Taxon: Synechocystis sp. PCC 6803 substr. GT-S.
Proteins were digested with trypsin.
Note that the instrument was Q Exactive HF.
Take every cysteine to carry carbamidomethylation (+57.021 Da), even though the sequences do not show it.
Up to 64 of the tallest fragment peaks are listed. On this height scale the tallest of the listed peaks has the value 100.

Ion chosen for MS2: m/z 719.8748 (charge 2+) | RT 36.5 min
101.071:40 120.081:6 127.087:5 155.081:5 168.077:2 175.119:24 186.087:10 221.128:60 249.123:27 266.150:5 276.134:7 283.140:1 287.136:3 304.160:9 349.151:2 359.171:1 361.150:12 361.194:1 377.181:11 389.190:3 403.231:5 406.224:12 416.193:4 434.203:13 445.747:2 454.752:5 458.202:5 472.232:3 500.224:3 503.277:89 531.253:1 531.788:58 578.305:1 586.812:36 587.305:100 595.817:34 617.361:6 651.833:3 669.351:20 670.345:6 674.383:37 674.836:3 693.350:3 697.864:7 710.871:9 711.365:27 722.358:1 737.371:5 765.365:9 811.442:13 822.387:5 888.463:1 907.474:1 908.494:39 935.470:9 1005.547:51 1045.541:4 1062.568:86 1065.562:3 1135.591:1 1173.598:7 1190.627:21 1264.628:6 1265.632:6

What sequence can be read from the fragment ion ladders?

From precursor m/z 719.8748 and charge 2+, the neutral mass comes to 1437.735 Da.

For the y series, read from the C-terminus and start from water plus a proton (19.018):
y1 175.119: +156.101 = R
y2 304.160: +129.041 = E
y3 403.231: +99.071 = V
y5 617.361: +214.130 = possibly L/I + T (order not shown)
y6 674.383: +57.022 = G
y7 811.442: +137.059 = H
y8 908.494: +97.052 = P
y9 1005.547: +97.053 = P
y10 1062.568: +57.021 = G
y11 1190.627: +128.059 = Q
Going from the last y ion to the whole peptide (MH+): 248.12 = possibly F + T (order not shown)

With a proton (1.007) as the starting point, the b ladder from the N-terminus reads:
b2 249.123: +248.116 = possibly F + T (order not shown)
b3 377.181: +128.058 = Q
b4 434.203: +57.022 = G
b5 531.253: +97.050 = P
b7 765.365: +234.112 = possibly A + Y, or F + S, or H + P (order not shown)
b8 822.387: +57.022 = G
b9 935.470: +113.083 = L/I
b11 1135.591: +200.121 = possibly L/I + S, or T + V (order not shown)
b12 1264.628: +129.037 = E
Beyond the last b ion, up to the whole peptide (MH+, less water): 156.10 = R

Across the two ladders, b 935.470 to the complement of y 403.231: 101.05 = T

Sequence with mass gaps: (248.116 Da)QGPPHGLTVER. Mass does not tell L from I, so L stands for either.

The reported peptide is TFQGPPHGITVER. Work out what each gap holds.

248.116 Da is TF, whose residues add up to 248.116.
Total: 1437.736 Da calculated, 1437.735 Da from the precursor.

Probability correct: 99%
Fragment assignments:
175.119: y1
304.160: y2
403.231: y3
617.361: y5
674.383: y6
811.442: y7
406.224: y7^2+
908.494: y8
454.752: y8^2+
1005.547: y9
503.277: y9^2+
1062.568: y10
531.788: y10^2+
1190.627: y11
595.817: y11^2+
669.351: y12^2+
249.123: b2
377.181: b3
434.203: b4
531.253: b5
765.365: b7
822.387: b8
935.470: b9
1135.591: b11
1264.628: b12
287.136: y2-NH3
445.747: y8-H2O^2+
1045.541: y10-NH3
1173.598: y11-NH3
586.812: y11-H2O^2+
587.305: y11-NH3^2+
359.171: b3-H2O
416.193: b4-H2O
221.128: a2
737.371: a7
907.474: a9
710.871: prec-H2O^2+
711.365: prec-NH3^2+
127.087: GP-CO internal
155.081: GP internal
186.087: QG internal
276.134: FQ internal
283.140: QGP internal
389.190: GPPH internal
101.071: imm. Q
120.081: imm. F
1265.632: b12 iso1